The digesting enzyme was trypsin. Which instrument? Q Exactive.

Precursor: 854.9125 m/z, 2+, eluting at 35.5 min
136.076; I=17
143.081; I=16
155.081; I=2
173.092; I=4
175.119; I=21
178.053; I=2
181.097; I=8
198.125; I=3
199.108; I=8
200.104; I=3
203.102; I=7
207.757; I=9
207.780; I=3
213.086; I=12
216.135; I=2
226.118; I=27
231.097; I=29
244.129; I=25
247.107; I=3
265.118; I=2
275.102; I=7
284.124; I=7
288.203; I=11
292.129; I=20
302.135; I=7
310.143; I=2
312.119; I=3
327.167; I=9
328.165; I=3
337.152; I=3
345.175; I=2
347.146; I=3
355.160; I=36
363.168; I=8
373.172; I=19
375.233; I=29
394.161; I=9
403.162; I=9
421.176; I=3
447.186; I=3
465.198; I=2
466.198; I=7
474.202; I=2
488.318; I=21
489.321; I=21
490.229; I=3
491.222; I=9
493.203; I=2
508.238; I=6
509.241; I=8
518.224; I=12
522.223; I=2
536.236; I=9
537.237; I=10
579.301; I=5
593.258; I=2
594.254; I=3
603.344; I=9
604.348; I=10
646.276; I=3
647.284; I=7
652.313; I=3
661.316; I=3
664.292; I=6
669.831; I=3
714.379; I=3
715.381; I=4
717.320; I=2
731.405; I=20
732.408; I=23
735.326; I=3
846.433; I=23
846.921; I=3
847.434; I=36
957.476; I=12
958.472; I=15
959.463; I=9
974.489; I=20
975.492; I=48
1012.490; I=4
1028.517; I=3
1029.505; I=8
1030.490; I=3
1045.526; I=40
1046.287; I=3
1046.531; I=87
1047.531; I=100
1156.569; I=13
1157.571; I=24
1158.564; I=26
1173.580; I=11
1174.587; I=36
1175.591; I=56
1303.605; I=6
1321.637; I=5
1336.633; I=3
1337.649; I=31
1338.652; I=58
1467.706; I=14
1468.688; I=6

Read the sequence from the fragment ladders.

The precursor has m/z 854.9125 and charge 2+, which gives a neutral mass of 1707.810 Da.

y ladder, read from the C-terminal end, beginning with water plus a proton (19.018):
y1 175.119: +156.101 = R
y2 288.203: +113.084 = L/I
y3 375.233: +87.030 = S
y4 488.318: +113.085 = L/I
y5 603.344: +115.026 = D
y6 731.405: +128.061 = Q
y7 846.433: +115.028 = D
y8 974.489: +128.056 = Q
y9 1045.526: +71.037 = A
y10 1173.580: +128.054 = Q
From the final y ion to the whole peptide (MH+): 535.24 = a gap (residues unknown)

Series: b; read from: N-terminus; start: a proton (1.007):
b2 143.081: +142.074 = maybe A + A
b3 244.129: +101.048 = T
b4 373.172: +129.043 = E
b5 536.236: +163.064 = Y
b6 664.292: +128.056 = Q
b7 735.326: +71.034 = A

That gives {142.074}TEYQAQDQDLSLR; these steps do not settle the rest. L is written for L/I.

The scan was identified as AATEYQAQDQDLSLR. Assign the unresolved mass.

142.074: AA, 142.074 by calculation
Its calculated mass is 1707.806 Da, and the precursor gives 1707.810.

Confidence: 99%
What each peak is:
* 136.08 = Imm-Y
* 143.08 = b2
* 175.12 = y1
* 216.14 = a3
* 226.12 = b3-H2O
* 244.13 = b3
* 284.12 = int ATE-H2O
* 288.20 = y2
* 302.14 = int ATE
* 345.18 = a4
* 355.16 = b4-H2O
* 363.17 = int YQA
* 373.17 = b4
* 375.23 = y3
* 394.16 = int TEY
* 465.20 = int ATEY
* 488.32 = y4
* 491.22 = int YQAQ
* 508.24 = a5
* 518.22 = b5-H2O
* 536.24 = b5
* 603.34 = y5
* 646.28 = b6-H2O
* 664.29 = b6
* 714.38 = y6-NH3
* 717.32 = b7-H2O
* 731.41 = y6
* 735.33 = b7
* 846.43 = y7
* 974.49 = y8
* 1045.53 = y9
* 1156.57 = y10-NH3
* 1173.58 = y10